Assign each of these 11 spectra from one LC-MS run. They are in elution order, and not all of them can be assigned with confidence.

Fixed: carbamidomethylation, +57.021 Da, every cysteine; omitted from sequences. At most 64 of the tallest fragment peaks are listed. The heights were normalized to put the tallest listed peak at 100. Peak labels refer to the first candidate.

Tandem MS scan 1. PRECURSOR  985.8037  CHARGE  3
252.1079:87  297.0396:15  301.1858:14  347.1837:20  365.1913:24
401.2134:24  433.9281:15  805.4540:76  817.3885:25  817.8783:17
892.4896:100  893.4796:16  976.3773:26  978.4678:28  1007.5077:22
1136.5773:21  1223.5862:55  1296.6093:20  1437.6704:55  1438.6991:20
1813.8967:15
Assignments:
y3	401.2134
y7	805.4540
y8	892.4896
y9	1007.5077
y10	1136.5773
y11	1223.5862
y13	1437.6704
b2	252.1079
b3	365.1913
b16++	817.3885
y15-NH3++	817.8783
b3-H2O	347.1837
Best candidate: HNIAGTTHSGAEKDVDVSEDSPPPLPER
Confidence in the match: 90%
Modified residues: none
Molecular formula: C124H195N37O47
Bond coverage: 10 of 27
Organism: Homo sapiens
Measured neutral mass: 2954.389 Da

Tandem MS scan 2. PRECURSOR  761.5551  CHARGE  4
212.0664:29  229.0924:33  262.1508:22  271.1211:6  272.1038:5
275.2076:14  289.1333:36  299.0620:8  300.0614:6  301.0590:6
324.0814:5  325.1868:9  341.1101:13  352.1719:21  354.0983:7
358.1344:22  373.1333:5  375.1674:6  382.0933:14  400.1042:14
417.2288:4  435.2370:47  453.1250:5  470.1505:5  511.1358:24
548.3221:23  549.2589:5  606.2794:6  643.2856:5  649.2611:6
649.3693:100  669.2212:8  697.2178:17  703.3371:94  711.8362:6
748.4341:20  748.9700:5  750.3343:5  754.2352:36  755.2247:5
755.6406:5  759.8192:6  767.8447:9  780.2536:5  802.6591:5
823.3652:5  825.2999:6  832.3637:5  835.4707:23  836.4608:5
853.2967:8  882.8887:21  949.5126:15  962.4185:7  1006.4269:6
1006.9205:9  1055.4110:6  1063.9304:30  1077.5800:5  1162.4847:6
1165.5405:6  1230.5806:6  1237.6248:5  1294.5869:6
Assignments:
y2	275.2076
y3	435.2370
y4	548.3221
y5	649.3693
y5++	325.1868
y6	748.4341
y7	835.4707
y8	949.5126
y9	1077.5800
y10	1237.6248
y12++	767.8447
y13++	832.3637
y14++	882.8887
y16++	1006.4269
y17++	1063.9304
y3-H2O	417.2288
y13-H2O++	823.3652
y17-NH3++	1055.4110
int(TIC)	375.1674
y16++ 13C	1006.9205
Best candidate: (carb)-NN(deam)EEWTVDSCTECHCQNSVTICKK
Confidence in the match: 45%
Lower-ranked matches: (carb)-N(deam)NEEWTVDSCTECHCQNSVTICKK (confidence 25%); (carb)-NNEEWTVDSCTECHCQNSVTICKK selected as M+1 (confidence 15%)
Organism: Homo sapiens
Measured neutral mass: 3042.191 Da

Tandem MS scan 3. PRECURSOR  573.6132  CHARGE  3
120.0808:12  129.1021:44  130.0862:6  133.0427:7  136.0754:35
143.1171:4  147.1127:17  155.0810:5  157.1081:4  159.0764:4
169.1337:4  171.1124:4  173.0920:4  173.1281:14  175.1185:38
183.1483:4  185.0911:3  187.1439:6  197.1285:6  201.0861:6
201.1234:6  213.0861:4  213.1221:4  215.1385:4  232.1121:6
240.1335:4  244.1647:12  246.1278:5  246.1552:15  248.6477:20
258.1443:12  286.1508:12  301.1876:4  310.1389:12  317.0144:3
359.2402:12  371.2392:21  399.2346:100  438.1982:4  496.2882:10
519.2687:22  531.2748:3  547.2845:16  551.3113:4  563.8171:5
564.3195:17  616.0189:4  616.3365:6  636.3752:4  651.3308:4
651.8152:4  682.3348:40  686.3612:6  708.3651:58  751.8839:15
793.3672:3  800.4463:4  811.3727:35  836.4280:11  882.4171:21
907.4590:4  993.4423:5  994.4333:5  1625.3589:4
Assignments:
y1	175.1185
y2	246.1552
y3	359.2402
y4	519.2687
y5	682.3348
y6	811.3727
y7	882.4171
b2	286.1508
b3	399.2346
b4	496.2882
b4++	248.6477
b6	708.3651
b7	836.4280
b8	907.4590
y1-H2O	157.1081
y6-H2O	793.3672
y8-NH3	993.4423
b4-NH3++	240.1335
a3	371.2392
int(AE-CO)	173.0920
int(PD-CO)	185.0911
int(AE)	201.0861
int(PD)	213.0861
int(PPD)	310.1389
int(PPDQ)	438.1982
imm. C(cam)	133.0427
imm. Y	136.0754
Best candidate: RELPPDQAEYCIAR selected as M+1
Confidence in the match: 90%
Modified residues: only the fixed ones
Molecular formula: C73H116N22O24S
Bond coverage: 11 of 13
Measured neutral mass: 1717.818 Da (M+1 peak)

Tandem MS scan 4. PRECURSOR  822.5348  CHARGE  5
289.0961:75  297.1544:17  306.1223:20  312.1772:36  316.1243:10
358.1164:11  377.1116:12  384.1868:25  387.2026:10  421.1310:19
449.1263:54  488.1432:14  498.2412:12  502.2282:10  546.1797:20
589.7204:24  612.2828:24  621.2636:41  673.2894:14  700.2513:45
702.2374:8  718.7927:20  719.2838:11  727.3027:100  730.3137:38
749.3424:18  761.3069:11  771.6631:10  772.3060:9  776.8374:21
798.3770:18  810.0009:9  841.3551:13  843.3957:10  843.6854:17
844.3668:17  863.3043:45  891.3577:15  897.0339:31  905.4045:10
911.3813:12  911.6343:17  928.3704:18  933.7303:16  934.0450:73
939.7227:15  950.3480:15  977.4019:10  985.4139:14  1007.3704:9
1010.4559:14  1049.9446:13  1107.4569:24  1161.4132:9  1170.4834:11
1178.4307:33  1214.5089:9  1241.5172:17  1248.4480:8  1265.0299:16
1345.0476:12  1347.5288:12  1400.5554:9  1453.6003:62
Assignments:
y2	312.1772
y4	498.2412
y5	612.2828
y6	749.3424
y8	1010.4559
y9	1170.4834
y10	1241.5172
y10++	621.2636
y12	1453.6003
y12++	727.3027
y13++	776.8374
y14++	841.3551
y15++	905.4045
y16++	985.4139
y17++	1049.9446
y18++	1107.4569
y19+++	771.6631
y20++	1214.5089
y20+++	810.0009
y21++	1265.0299
y21+++	843.6854
y22++	1345.0476
y22+++	897.0339
y23+++	939.7227
y24+++	977.4019
b3	289.0961
b4	449.1263
b5	546.1797
b7	700.2513
b9	950.3480
b10	1007.3704
b12	1178.4307
y12-NH3++	718.7927
y23-NH3++	1400.5554
b12-NH3	1161.4132
a4	421.1310
int(SGNG)	316.1243
int(CTD)	377.1116
int(PPGYS)	502.2282
Best candidate: CGACPPGYSGNGIQCTDVDECKEVPDACFNHNGEHR selected as M+1
Confidence in the match: 90%
Modified residues: only the fixed ones
Molecular formula: C165H247N53O61S5
Bond coverage: 26 of 35
Organism: Homo sapiens
Measured neutral mass: 4107.638 Da (M+1 peak)

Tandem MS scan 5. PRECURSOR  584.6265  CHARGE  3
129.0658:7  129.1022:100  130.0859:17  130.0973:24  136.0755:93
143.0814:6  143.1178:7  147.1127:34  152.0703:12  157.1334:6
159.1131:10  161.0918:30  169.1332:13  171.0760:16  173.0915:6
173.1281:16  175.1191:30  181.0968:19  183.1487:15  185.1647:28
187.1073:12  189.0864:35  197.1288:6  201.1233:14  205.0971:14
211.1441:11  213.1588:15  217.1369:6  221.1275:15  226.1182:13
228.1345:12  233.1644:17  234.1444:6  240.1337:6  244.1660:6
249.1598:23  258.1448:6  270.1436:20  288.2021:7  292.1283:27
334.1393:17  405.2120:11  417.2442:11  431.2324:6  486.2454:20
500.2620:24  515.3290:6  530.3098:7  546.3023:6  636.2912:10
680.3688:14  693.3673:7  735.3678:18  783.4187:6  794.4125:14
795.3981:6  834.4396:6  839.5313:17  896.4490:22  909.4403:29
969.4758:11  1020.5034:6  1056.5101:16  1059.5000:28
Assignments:
y1	147.1127
y2	234.1444
y6	680.3688
y7	795.3981
y8	896.4490
y9	1059.5000
b2	189.0864
y1-H2O	129.1022
y1-NH3	130.0859
b2-H2O	171.0760
b3-H2O	270.1436
a2	161.0918
int(LYQ)	405.2120
imm. Y	136.0755
Best candidate: TSVLYQYTDGKFNSK selected as M+1
Confidence in the match: 90%
Modified residues: none
Molecular formula: C79H119N19O26
Bond coverage: 7 of 14
Organism: Homo sapiens
Measured neutral mass: 1750.858 Da (M+1 peak)

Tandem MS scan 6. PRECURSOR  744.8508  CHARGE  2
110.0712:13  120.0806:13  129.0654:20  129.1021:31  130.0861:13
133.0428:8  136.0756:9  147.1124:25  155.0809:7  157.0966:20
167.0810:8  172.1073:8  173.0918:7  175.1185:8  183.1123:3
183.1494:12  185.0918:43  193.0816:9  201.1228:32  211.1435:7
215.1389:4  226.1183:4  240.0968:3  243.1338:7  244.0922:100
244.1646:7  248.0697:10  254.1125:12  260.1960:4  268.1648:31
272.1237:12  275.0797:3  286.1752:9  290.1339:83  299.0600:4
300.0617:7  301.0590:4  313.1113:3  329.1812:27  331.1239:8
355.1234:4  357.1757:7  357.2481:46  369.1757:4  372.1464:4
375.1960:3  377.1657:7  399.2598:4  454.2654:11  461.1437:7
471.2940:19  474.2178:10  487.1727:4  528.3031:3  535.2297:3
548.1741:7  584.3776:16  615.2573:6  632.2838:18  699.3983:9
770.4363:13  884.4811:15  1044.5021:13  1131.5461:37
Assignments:
y1	147.1124
y2	260.1960
y3	357.2481
y4	471.2940
y5	584.3776
y6	699.3983
y7	770.4363
y8	884.4811
y9	1044.5021
y10	1131.5461
b2	129.0654
b3	244.0922
b4	357.1757
y1-H2O	129.1021
y1-NH3	130.0861
y4-NH3	454.2654
a4	329.1812
int(CNAD)	461.1437
imm. C(cam)	133.0428
Best candidate: AGDISCNADINPLK selected as M+1
Confidence in the match: 90%
Modified residues: only the fixed ones
Molecular formula: C61H102N18O23S
Bond coverage: 12 of 13
Organism: Homo sapiens
Measured neutral mass: 1487.687 Da (M+1 peak)

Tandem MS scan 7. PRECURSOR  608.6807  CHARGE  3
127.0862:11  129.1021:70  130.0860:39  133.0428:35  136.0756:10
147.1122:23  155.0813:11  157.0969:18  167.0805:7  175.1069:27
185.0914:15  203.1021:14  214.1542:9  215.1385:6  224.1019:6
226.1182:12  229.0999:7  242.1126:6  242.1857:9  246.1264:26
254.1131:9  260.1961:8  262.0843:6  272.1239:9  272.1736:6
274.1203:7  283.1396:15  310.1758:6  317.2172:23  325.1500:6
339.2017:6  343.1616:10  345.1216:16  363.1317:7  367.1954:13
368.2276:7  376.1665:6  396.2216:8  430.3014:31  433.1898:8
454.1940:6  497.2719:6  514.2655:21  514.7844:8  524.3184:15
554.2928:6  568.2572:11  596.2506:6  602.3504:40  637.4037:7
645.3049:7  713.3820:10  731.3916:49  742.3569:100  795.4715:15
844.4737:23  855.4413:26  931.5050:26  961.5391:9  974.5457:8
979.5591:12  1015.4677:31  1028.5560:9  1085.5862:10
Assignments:
y1	147.1122
y2	260.1961
y3	317.2172
y4	430.3014
y6	602.3504
y7	731.3916
y8	844.4737
y9	931.5050
y10	1028.5560
y10++	514.7844
y11	1085.5862
b2	242.1857
b5	524.3184
b6	637.4037
b8	795.4715
b10	979.5591
y1-H2O	129.1021
y1-NH3	130.0860
y7-H2O	713.3820
b10-H2O	961.5391
int(GPS-H2O)	224.1019
int(GPS)	242.1126
int(GPQ)	283.1396
int(PQI)	339.2017
int(TGPS)	343.1616
int(GPQI)	396.2216
int(PQITG)	497.2719
Best candidate: LKGPQITGPSLEGDLGLK selected as M+1
Confidence in the match: 90%
Modified residues: none
Molecular formula: C81H139N21O26
Bond coverage: 13 of 17
Organism: Homo sapiens
Measured neutral mass: 1823.020 Da (M+1 peak)
Likely co-fragmented peptide: TTCLPMFGYK (2+, m/z 609.29): b2 203.1021, y2 310.1758, b3 363.1317, y3 367.1954, y4 514.2655, y5 645.3049, y6 742.3569, y7 855.4413, y8 1015.4677

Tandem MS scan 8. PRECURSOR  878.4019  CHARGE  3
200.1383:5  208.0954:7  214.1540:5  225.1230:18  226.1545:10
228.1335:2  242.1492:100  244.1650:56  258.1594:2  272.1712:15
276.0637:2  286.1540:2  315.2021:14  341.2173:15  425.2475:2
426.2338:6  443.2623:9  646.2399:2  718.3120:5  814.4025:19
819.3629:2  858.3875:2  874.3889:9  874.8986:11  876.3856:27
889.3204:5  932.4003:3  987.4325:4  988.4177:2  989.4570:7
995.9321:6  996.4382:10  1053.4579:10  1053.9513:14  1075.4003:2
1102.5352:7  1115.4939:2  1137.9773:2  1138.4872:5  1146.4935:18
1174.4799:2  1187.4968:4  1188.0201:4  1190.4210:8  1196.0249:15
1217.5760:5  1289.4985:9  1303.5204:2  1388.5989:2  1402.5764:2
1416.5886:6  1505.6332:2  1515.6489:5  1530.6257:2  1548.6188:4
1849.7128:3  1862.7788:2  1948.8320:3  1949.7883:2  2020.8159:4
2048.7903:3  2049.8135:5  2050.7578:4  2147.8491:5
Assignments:
y2	244.1650
y3	315.2021
y4	443.2623
y6	718.3120
y7	819.3629
y8	876.3856
y9	989.4570
y10	1102.5352
y11	1217.5760
y16++	874.3889
y18++	995.9321
y19++	1053.4579
y20++	1146.4935
y21++	1196.0249
b2	242.1492
b3	341.2173
b13	1530.6257
y2-H2O	226.1545
y4-H2O	425.2475
y4-NH3	426.2338
y18-NH3++	987.4325
y20-NH3++	1137.9773
y21-NH3++	1187.4968
b2-NH3	225.1230
a2	214.1540
int(QV-CO)	200.1383
int(QV)	228.1335
int(VW-CO)	258.1594
int(CD)	276.0637
int(VW)	286.1540
y18++ 13C	996.4382
y19++ 13C	1053.9513
y20-NH3++ 13C	1138.4872
Best candidate: LQVWDQDSGRDDDLLGTCDQAPK selected as M+1
Confidence in the match: 90%
Modified residues: only the fixed ones
Molecular formula: C109H170N32O42S
Bond coverage: 14 of 22
Organism: Homo sapiens
Measured neutral mass: 2632.184 Da (M+1 peak)

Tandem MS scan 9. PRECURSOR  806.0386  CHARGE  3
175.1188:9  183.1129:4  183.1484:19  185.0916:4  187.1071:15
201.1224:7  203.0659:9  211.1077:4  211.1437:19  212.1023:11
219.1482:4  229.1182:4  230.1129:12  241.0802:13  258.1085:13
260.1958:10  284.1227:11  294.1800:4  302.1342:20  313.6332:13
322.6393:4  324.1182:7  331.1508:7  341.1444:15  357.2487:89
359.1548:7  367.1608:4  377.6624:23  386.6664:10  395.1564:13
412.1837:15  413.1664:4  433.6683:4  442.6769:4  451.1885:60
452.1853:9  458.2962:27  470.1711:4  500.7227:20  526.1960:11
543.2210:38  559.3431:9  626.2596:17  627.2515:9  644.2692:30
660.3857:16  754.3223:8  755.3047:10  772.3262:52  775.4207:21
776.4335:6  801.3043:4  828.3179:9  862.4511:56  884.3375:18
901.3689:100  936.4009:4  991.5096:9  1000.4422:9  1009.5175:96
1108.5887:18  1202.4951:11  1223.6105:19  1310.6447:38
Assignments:
y2	260.1958
y3	357.2487
y4	458.2962
y5	559.3431
y6	660.3857
y7	775.4207
y8	862.4511
y9	1009.5175
y10	1108.5887
y11	1223.6105
y12	1310.6447
y9-H2O	991.5096
int(VSD-H2O)	284.1227
int(VSD)	302.1342
int(TQE-H2O)	341.1444
int(TQE)	359.1548
Best candidate: (ac)-MQEAM(ox)TQEVSDVFSDTTTPIK
Confidence in the match: 60%
Lower-ranked matches: (ac)-M(ox)QEAMTQEVSDVFSDTTTPIK (confidence 25%)
Organism: Homo sapiens
Measured neutral mass: 2415.094 Da

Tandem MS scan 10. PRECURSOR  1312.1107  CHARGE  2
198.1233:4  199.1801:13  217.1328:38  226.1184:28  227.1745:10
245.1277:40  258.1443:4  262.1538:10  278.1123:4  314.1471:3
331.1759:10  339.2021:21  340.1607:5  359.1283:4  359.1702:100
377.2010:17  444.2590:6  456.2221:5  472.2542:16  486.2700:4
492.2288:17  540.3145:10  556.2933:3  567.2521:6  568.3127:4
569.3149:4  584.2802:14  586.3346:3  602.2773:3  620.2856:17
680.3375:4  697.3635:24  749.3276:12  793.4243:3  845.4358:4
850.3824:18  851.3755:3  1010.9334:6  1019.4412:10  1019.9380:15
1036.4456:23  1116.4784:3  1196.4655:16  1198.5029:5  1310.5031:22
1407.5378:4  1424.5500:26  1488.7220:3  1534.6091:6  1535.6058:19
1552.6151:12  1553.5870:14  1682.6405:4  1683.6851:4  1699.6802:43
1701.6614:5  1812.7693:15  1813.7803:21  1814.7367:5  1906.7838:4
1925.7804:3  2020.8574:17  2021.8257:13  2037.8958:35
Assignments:
y3	377.2010
y4	492.2288
y5	620.2856
y6	749.3276
y7	850.3824
y9	1036.4456
y10	1196.4655
y11	1310.5031
y12	1424.5500
y13	1552.6151
y14	1699.6802
y15	1812.7693
y17	2037.8958
y17++	1019.4412
b2	227.1745
y2-H2O	258.1443
y5-H2O	602.2773
y12-NH3	1407.5378
y13-H2O	1534.6091
y13-NH3	1535.6058
y14-NH3	1682.6405
y17-NH3	2020.8574
y17-NH3++	1010.9334
b5-NH3	568.3127
b7-NH3	793.4243
a2	199.1801
int(PQ-CO)	198.1233
int(PF-CO)	217.1328
int(PQ)	226.1184
int(PF)	245.1277
int(PQL)	339.2021
int(NPQ)	340.1607
int(PFN)	359.1702
int(PFNP)	456.2221
int(LPFN)	472.2542
int(PQLF)	486.2700
int(PFNPQ)	584.2802
int(PFNPQL)	697.3635
b5-NH3 13C	569.3149
y17++ 13C	1019.9380
y15 13C	1813.7803
Best candidate: LLPFNPQLFQNNCGETEQDTEK selected as M+1
Confidence in the match: 90%
Modified residues: only the fixed ones
Molecular formula: C113H172N30O40S
Bond coverage: 14 of 21
Organism: Homo sapiens
Measured neutral mass: 2622.207 Da (M+1 peak)

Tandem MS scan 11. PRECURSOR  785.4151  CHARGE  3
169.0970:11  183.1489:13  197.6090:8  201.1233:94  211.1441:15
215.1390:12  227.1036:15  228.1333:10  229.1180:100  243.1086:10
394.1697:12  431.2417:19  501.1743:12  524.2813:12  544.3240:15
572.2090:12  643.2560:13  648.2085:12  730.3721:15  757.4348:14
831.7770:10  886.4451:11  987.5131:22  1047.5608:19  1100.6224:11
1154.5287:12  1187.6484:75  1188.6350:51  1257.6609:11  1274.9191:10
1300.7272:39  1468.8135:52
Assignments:
y3	431.2417
y4	544.3240
y6	757.4348
y10	1187.6484
y11	1300.7272
y13	1468.8135
b2	229.1180
a2	201.1233
int(PA)	169.0970
int(IT)	215.1390
int(VQ)	228.1333
int(QN)	243.1086
Best candidate: VELSDVQNPAISITENVLHFK selected as M+1
Confidence in the match: 85%
Modified residues: none
Molecular formula: C105H169N27O34
Bond coverage: 7 of 20
Organism: Homo sapiens
Measured neutral mass: 2353.223 Da (M+1 peak)

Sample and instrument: Source species: Homo sapiens. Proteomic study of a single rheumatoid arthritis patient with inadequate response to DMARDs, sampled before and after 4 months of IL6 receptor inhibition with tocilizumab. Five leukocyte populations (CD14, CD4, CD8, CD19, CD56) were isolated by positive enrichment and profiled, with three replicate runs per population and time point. Proteolysis was carried out with trypsin. Precursors were fragmented using HCD.